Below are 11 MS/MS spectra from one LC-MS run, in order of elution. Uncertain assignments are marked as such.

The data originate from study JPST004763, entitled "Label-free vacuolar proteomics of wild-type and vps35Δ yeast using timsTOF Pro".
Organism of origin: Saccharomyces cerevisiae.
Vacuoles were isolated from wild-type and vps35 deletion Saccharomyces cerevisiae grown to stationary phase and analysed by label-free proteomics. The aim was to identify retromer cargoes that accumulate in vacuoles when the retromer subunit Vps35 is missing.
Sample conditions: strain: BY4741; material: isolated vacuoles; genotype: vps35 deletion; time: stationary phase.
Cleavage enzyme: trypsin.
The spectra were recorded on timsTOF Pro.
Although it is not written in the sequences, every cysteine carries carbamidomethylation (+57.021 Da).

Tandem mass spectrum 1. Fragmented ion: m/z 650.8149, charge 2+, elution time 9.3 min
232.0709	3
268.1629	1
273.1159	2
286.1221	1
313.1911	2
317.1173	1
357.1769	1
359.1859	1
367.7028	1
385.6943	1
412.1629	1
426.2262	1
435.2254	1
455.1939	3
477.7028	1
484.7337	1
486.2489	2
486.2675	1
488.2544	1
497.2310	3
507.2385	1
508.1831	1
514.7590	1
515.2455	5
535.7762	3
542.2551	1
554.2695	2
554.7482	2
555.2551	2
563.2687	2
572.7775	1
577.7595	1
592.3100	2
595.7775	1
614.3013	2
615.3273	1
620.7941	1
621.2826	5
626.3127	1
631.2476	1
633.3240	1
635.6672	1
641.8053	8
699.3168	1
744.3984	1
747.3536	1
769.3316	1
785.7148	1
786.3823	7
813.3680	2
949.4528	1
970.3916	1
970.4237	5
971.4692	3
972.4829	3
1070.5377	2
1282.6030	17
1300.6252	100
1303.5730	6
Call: ASNLEHGFNPSK - 0.90
PTMs: none
Calculated monoisotopic mass: 1299.6208 Da
Matched intensity: 60%
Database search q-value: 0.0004
Protein's organism: Saccharomyces cerevisiae
Peak labels: y5 592.3100 | y7 +HG 786.3823 | y9^2 +LE 514.7590 | b3 +ASN 273.1159 | b5 +LE 515.2455 | b9 970.4237 | b11^2 +PS 577.7595 | y3-18 313.1911 | y10-17^2 563.2687 | b5-18 497.2310 | prec-18^2 641.8053 | prec 1300.6252

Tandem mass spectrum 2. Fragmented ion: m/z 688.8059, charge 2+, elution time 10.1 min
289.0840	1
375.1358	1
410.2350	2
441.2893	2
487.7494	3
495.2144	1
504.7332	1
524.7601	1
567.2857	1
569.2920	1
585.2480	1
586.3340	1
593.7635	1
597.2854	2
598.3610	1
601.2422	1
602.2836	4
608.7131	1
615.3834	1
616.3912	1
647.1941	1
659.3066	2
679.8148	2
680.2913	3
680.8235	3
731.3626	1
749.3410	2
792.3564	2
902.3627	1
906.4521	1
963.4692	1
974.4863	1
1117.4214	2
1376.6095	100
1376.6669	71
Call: [Acetyl]-MNDDEDRAQLK - 0.90
PTMs: acetylation on the N-terminus
Calculated monoisotopic mass: 1375.6038 Da
Matched intensity: 54%
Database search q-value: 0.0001
Protein's organism: Saccharomyces cerevisiae
Peak labels: y5 615.3834 | y8 +DED 974.4863 | y8^2 487.7494 | y10^2 +ND 602.2836 | b5 647.1941 | b9 1117.4214 | y5-17 598.3610 | y10-17^2 593.7635 | a3 375.1358 | prec-18^2 679.8148 | prec-17^2 680.2913 | prec 1376.6095

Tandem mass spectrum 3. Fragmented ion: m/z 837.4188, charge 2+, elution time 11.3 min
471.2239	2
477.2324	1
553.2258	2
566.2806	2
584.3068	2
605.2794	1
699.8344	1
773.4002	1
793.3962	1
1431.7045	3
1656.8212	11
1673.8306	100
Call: EINNLKDEIQSENK - 0.90
PTMs: none
Calculated monoisotopic mass: 1672.8268 Da
Matched intensity: 86%
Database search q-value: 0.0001
Protein's organism: Saccharomyces cerevisiae
Peak labels: y4 477.2324 | y5 +Q 605.2794 | y12 1431.7045 | b4 471.2239 | b5 +L 584.3068 | prec 1673.8306

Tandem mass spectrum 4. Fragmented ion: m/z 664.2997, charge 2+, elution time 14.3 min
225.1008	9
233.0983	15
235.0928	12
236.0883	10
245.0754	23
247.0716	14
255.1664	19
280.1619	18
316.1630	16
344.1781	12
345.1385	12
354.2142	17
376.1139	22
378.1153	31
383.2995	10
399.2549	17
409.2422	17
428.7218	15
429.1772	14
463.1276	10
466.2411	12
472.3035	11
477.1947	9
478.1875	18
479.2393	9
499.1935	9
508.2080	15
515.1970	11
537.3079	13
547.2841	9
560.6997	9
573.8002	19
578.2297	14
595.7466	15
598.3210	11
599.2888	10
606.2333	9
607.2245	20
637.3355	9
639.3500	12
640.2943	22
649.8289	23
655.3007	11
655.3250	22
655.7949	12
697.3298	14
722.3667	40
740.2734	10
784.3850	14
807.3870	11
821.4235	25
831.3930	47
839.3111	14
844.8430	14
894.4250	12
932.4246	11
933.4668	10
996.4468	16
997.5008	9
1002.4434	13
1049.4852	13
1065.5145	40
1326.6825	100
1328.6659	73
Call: MMDEVPSEYVK - 0.90
PTMs: none
Calculated monoisotopic mass: 1326.5836 Da
Matched intensity: 19%
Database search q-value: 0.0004
Protein's organism: Saccharomyces cerevisiae
Peak labels: y3 +YVK 409.2422 | y6 +PSE 722.3667 | y9 +DEV 1065.5145 | b3 +MMD 378.1153 | b5 +EV 606.2333 | y8-17 933.4668 | b2-18 245.0754 | a2 235.0928 | a5 578.2297 | prec-18^2 655.3007 | prec-17^2 655.7949

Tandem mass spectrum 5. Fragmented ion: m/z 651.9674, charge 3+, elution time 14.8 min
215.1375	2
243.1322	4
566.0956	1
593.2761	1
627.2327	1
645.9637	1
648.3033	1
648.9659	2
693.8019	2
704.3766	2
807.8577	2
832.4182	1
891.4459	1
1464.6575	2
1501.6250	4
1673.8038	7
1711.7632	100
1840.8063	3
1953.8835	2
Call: LEPIDEHDDGEDELSIK - 0.90
PTMs: none
Calculated monoisotopic mass: 1952.8851 Da
Matched intensity: 87%
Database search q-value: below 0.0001
Protein's organism: Saccharomyces cerevisiae
Peak labels: y6 704.3766 | y12^2 693.8019 | y13 +D 1501.6250 | y14^2 +I 807.8577 | y15 +P 1711.7632 | y16 +E 1840.8063 | b2 +LE 243.1322 | a2 215.1375 | prec-18^3 645.9637 | prec 1953.8835

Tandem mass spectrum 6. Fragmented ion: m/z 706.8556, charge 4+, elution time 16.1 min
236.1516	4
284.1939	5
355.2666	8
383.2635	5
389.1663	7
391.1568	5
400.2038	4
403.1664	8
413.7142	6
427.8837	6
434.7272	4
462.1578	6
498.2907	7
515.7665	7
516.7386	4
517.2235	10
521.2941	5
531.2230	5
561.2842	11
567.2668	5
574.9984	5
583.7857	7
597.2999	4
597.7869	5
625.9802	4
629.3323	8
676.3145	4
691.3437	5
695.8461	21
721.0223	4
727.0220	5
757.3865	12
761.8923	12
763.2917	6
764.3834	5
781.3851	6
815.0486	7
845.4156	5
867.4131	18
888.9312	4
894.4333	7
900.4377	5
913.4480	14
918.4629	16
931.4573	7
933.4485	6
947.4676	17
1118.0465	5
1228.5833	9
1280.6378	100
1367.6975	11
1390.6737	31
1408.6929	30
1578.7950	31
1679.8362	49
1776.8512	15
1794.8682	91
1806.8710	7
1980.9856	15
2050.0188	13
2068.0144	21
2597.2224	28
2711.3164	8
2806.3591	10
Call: LLGVDMQSSVDTGLQPQHPHYVSTSK - 0.99
PTMs: none
Calculated monoisotopic mass: 2823.3861 Da
Matched intensity: 70%
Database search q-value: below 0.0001
Protein's organism: Saccharomyces cerevisiae
Peak labels: y5 521.2941 | y8 +PHY 918.4629 | y11 +PQH 1280.6378 | y12 +Q 1408.6929 | y14 +GL 1578.7950 | y15 +T 1679.8362 | y16 +D 1794.8682 | y17^2 +V 947.4676 | y18 +S 1980.9856 | y19 +S 2068.0144 | y25 2711.3164 | b3 +LLG 284.1939 | b4 +V 383.2635 | b5 +D 498.2907 | b6 +M 629.3323 | b7 +Q 757.3865 | b9 +SS 931.4573 | y10-17^2 583.7857 | y12-18 1390.6737 | y12-18^2 695.8461 | y14-17^2 781.3851 | y16-18 1776.8512 | y16-18^2 888.9312 | y19-18 2050.0188 | b9-18 913.4480 | b12-18 1228.5833 | a4 355.2666 | internal SSVD 389.1663 | internal GVDM 403.1664

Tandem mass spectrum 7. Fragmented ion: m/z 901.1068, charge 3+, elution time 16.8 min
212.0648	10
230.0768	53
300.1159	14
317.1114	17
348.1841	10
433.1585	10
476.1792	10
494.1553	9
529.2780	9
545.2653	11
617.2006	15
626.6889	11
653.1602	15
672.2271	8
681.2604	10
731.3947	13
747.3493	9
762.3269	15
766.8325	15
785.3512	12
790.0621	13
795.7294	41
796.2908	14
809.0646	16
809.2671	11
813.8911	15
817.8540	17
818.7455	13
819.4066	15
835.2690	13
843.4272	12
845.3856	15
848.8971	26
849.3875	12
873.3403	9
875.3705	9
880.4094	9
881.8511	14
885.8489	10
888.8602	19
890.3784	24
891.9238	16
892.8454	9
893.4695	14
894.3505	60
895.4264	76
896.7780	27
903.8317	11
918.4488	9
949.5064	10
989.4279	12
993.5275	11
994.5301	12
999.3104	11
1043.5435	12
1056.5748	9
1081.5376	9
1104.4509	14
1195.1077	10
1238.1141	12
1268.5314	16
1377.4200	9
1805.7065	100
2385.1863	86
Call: NDSPSDTSIVYETVIHDNDLNKPK - 0.60
Peak labels: y14^2 843.4272 | y16^2 +IV 949.5064 | y18^2 +TS 1043.5435 | y21 +PSD 2385.1863 | y21^3 795.7294 | b2 +ND 230.0768 | b3 +S 317.1114 | b2-18 212.0648 | prec-17^3 895.4264 | internal DSP 300.1159

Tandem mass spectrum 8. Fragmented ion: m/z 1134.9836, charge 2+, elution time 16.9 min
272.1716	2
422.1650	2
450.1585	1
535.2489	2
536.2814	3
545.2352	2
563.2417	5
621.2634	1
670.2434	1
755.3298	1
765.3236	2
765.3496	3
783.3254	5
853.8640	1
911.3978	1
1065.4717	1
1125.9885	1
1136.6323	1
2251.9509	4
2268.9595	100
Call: GGDGYIGYSGNYNWGGDTYPR - 0.90
PTMs: none
Calculated monoisotopic mass: 2267.9508 Da
Matched intensity: 94%
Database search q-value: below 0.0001
Protein's organism: Saccharomyces cerevisiae
Peak labels: y2 +PR 272.1716 | y4 +TY 536.2814 | y7 +GGD 765.3496 | y9 +NW 1065.4717 | y15^2 853.8640 | b5 450.1585 | b6 +I 563.2417 | b8 +GY 783.3254 | b6-18 545.2352 | b8-18 765.3236 | a5 422.1650 | a6 535.2489 | a8 755.3298 | prec-18^2 1125.9885 | prec 2268.9595

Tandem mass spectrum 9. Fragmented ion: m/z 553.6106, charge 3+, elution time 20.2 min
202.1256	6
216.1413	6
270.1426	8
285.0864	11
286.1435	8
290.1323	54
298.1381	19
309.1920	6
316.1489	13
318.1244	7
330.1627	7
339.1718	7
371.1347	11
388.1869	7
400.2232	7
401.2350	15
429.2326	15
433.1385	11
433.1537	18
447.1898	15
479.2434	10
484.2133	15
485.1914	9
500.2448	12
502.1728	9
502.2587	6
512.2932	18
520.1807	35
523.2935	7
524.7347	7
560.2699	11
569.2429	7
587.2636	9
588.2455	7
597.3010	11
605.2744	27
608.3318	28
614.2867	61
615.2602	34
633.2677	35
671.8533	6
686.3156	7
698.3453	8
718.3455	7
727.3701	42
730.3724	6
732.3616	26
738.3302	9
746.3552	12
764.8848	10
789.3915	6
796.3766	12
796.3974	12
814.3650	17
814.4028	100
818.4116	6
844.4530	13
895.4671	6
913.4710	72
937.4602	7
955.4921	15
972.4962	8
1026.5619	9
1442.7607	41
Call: MWDSLIVSINDTHK - 0.99
PTMs: none
Calculated monoisotopic mass: 1657.8134 Da
Matched intensity: 56%
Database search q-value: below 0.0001
Protein's organism: Saccharomyces cerevisiae
Peak labels: y4 500.2448 | y5 +N 614.2867 | y6 +I 727.3701 | y7 +S 814.4028 | y8 +V 913.4710 | y9 +I 1026.5619 | b2 +MW 318.1244 | b3 +D 433.1537 | b4 +S 520.1807 | b5 +L 633.2677 | b6 +I 746.3552 | y7-18 796.3974 | y8-18 895.4671 | b4-18 502.1728 | b5-18 615.2602 | a2 290.1323 | a5 605.2744 | internal DSL-18 298.1381 | internal DSL 316.1489 | internal DSLI 429.2326

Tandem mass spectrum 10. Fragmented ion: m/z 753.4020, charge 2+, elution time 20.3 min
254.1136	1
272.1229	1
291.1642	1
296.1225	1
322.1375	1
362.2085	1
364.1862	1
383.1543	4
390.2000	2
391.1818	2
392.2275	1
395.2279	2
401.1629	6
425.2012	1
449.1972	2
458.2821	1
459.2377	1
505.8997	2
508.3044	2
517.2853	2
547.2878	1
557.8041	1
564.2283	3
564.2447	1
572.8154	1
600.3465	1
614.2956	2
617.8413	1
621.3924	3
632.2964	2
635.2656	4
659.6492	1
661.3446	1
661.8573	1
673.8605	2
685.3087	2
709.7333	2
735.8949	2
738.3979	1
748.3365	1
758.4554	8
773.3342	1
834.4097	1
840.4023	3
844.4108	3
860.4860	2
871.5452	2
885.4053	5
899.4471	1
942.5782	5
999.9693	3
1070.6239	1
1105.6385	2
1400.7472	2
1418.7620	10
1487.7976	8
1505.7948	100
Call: SPSEYALHILFTK - 0.99
PTMs: none
Calculated monoisotopic mass: 1504.7926 Da
Matched intensity: 73%
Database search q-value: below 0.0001
Protein's organism: Saccharomyces cerevisiae
Peak labels: y3 +FTK 395.2279 | y4 +L 508.3044 | y5 +I 621.3924 | y6 +H 758.4554 | y7 +L 871.5452 | y8 +A 942.5782 | y9 +Y 1105.6385 | y10^2 +E 617.8413 | y12 +PS 1418.7620 | b3 +SPS 272.1229 | b4 +E 401.1629 | b5 +Y 564.2283 | b6 +A 635.2656 | b7 +L 748.3365 | b8 +H 885.4053 | y12-18 1400.7472 | b3-18 254.1136 | b4-18 383.1543 | b10-18^2 547.2878 | prec 1505.7948 | internal LFT 362.2085

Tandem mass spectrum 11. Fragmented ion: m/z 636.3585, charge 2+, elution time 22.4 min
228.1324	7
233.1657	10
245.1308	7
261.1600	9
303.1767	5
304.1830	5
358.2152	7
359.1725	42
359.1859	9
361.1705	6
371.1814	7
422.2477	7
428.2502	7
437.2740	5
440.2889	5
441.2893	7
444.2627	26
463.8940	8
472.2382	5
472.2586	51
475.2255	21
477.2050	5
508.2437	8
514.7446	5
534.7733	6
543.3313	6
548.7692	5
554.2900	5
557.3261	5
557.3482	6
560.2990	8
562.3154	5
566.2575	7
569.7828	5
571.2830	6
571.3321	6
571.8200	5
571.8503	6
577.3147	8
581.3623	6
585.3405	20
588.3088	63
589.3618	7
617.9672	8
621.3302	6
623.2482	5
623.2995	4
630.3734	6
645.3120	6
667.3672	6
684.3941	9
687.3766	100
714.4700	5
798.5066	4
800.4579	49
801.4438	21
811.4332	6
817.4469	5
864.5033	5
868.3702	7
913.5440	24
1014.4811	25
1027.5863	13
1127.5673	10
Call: NFPILSNKNPK - 0.90
PTMs: none
Calculated monoisotopic mass: 1270.7034 Da
Matched intensity: 43%
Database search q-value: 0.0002
Protein's organism: Saccharomyces cerevisiae
Peak labels: y3 +NPK 358.2152 | y6 +SNK 687.3766 | y7 +L 800.4579 | y8 +I 913.5440 | b3 +NFP 359.1725 | b4 +I 472.2586 | b5 +L 585.3405 | b10-18^2 554.2900 | a4 444.2627 | a5 557.3482 | internal ILSN 428.2502